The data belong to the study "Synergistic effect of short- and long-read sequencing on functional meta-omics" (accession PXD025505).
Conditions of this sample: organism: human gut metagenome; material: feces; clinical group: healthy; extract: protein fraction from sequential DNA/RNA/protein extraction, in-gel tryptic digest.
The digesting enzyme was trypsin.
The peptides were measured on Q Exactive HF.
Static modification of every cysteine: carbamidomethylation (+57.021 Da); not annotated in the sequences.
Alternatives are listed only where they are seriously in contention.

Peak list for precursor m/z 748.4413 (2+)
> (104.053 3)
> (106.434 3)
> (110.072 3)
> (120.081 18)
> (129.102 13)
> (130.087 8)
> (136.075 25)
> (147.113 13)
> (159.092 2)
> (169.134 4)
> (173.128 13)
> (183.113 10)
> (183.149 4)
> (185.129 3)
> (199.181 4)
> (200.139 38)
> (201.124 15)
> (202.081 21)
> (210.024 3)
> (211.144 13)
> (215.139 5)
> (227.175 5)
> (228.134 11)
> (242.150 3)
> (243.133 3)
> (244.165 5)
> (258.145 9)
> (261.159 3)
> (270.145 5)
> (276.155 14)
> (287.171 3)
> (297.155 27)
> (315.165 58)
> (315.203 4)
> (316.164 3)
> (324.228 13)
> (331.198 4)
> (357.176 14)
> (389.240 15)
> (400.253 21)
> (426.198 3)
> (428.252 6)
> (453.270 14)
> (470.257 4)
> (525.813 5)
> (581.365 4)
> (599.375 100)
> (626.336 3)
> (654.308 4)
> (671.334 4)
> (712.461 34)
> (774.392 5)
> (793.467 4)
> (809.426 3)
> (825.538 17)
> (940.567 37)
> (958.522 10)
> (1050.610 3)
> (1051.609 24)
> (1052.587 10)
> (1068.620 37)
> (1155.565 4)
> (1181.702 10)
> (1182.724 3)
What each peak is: 147.113 = y1, 276.155 = y2, 389.240 = y3, 599.375 = y5, 712.461 = y6, 825.538 = y7, 940.567 = y8, 1068.620 = y9, 1181.702 = y10, 201.124 = b2, 315.165 = b3, 428.252 = b4, 671.334 = b6, 129.102 = y1-H2O, 130.087 = y1-NH3, 258.145 = y2-H2O, 581.365 = y5-H2O, 1050.610 = y9-H2O, 1051.609 = y9-NH3, 525.813 = y9-H2O²⁺, 183.113 = b2-H2O, 297.155 = b3-H2O, 654.308 = b6-NH3, 173.128 = a2, 287.171 = a3, 400.253 = a4, 183.149 = int LP-CO, 199.181 = int IL-CO, 200.139 = int NI-CO, 202.081 = int SN, 211.144 = int LP, 215.139 = int LE-CO, 227.175 = int IL, 228.134 = int NI, 242.150 = int IQ, 243.133 = int LE, 324.228 = int ILP, 357.176 = int IQD, 453.270 = int PLLE, 470.257 = int IQDI
Hits:
#1 ISNIQDILPLLEK - 0.99
Chemical formula: C68H118N16O21; Error: +1.5 ppm; Matched intensity: 83%; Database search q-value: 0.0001; Measured neutral mass: 1494.868 Da; Order not fixed by the main ion series: I1-S2, P9-L10